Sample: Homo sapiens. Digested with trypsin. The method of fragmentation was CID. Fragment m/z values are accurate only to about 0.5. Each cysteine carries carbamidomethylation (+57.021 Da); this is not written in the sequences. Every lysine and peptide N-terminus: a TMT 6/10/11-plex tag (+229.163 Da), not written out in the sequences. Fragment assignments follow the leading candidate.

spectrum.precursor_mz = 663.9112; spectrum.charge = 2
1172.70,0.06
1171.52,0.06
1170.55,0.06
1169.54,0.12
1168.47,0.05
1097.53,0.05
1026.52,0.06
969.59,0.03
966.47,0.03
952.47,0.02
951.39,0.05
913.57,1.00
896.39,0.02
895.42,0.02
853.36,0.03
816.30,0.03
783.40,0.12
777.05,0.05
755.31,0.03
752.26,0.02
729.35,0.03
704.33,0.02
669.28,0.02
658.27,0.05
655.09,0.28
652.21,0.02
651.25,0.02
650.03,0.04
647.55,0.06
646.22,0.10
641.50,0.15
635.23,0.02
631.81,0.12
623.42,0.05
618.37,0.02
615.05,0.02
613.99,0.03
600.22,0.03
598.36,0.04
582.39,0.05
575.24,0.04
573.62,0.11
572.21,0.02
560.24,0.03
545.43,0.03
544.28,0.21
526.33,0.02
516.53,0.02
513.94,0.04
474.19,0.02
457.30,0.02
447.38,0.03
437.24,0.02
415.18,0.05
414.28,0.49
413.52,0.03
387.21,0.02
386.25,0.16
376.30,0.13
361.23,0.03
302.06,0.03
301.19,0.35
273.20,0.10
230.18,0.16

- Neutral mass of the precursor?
  Taking the proton mass 1.00728 off the m/z and then multiplying by 2 gives 1325.808 Da.

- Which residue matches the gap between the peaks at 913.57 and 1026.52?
  They sit 112.95 apart, and that matches leucine or isoleucine (L/I) (residue mass 113.08).

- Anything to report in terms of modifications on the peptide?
  Negative.

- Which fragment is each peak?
  376.30: y1 +K, 447.38: y2 +A, 544.28: y3 +P, 658.27: y4 +N, 729.35: y5 +A, 816.30: y6 +S, 913.57: y7 +P, 457.30: y7++, 1026.52: y8 +I, 513.94: y8++, 301.19: b1 +A, 414.28: b2 +I, 598.36: b4 +PS, 669.28: b5 +A, 783.40: b6 +N, 951.39: b8 +PA, 526.33: y3-H2O, 895.42: y7-H2O, 273.20: a1, 386.25: a2, 641.50: a5 or y4-NH3, 655.09: precursor-H2O++, 415.18: b2 isotope, 545.43: y3 isotope, 952.47: b8 isotope

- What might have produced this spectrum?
  AIPSANPAK (confidence 99%)

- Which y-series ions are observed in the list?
  y1, y2, y3, y4, y5, y6, y7 and y8.

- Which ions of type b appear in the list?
  b1, b2, b4, b5, b6 and b8.

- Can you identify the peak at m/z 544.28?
  For m/z 544.28, the assignment is y3: the last 3 residues (PAK), charge 1+.